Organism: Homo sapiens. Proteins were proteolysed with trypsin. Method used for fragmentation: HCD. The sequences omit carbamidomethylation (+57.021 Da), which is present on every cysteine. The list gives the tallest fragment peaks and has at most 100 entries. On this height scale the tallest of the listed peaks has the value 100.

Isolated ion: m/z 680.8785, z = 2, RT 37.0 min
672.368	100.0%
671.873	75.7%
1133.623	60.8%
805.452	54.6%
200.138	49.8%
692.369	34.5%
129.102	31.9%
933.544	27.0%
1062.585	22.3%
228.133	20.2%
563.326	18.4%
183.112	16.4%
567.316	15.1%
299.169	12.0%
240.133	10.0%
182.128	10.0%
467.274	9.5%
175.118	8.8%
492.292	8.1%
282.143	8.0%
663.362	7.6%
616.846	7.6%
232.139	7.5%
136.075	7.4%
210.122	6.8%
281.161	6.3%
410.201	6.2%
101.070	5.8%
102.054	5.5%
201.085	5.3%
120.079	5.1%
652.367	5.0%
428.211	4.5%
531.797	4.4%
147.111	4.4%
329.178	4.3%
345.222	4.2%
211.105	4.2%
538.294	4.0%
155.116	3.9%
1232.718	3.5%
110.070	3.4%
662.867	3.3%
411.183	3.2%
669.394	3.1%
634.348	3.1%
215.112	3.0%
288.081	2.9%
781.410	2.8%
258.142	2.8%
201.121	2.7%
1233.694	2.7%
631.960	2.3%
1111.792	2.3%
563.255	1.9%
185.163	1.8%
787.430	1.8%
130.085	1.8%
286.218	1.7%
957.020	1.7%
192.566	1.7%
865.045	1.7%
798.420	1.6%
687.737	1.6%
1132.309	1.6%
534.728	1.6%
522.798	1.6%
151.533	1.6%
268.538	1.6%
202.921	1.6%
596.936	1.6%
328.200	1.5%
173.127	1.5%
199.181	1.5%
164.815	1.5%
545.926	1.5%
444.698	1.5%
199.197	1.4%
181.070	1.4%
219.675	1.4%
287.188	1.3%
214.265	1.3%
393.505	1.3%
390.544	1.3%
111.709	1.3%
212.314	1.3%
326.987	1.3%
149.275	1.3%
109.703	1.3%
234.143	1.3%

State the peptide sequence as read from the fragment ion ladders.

For precursor m/z 680.8785 and charge 2+: neutral mass 1359.742 Da.

y series read C-terminus first; origin at water plus a proton (19.018):
y1 175.118: +156.100 = R
y2 232.139: +57.021 = G
y3 345.222: +113.083 = L/I
y4 492.292: +147.070 = F
y5 563.326: +71.034 = A
y6 692.369: +129.043 = E
y7 805.452: +113.083 = L/I
y8 933.544: +128.092 = K
y9 1062.585: +129.041 = E
y10 1133.623: +71.038 = A
What remains between the final y ion and the whole peptide (MH+)? 227.13 = a gap that could be A + R, or L/I + N, or Q + V

b ions read from the N-terminal end; the starting point is a proton (1.007):
b2 228.133: +227.126 = a gap that could be A + R, or L/I + N, or Q + V
b3 299.169: +71.036 = A
b4 428.211: +129.042 = E
b6 669.394: +241.183 = a gap that could be K + L/I

These singly charged ions give only part of the sequence: (227.126 Da)AEKLEAFLGR. Leu and Ile weigh the same, so both are written L.

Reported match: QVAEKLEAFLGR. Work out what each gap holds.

227.126: QV, 227.127 by calculation
Total: 1359.751 Da calculated, 1359.742 Da from the precursor.

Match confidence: 99%
Marked peaks:
a1: 101.070
imm. E: 102.054
imm. F: 120.079
y1: 175.118
a2: 200.138
int. AE: 201.085
b2-H2O: 210.122
b2-NH3: 211.105
y2-NH3: 215.112
b2: 228.133
y2: 232.139
int. EK-H2O: 240.133
int. EK: 258.142
b3-H2O: 281.161
b3-NH3: 282.143
b3: 299.169
y3-NH3: 328.200
int. AEK: 329.178
y3: 345.222
b4-H2O: 410.201
b4-NH3: 411.183
b4: 428.211
y8++: 467.274
y4: 492.292
y9++: 531.797
b5-H2O: 538.294
y5: 563.326
y10++: 567.316
y11++: 616.846
b6-NH3: 652.367
b6: 669.394
precursor-H2O++: 671.873
precursor-NH3++: 672.368
y6: 692.369
b7-NH3: 781.410
y7: 805.452
y8: 933.544
y9: 1062.585
y10: 1133.623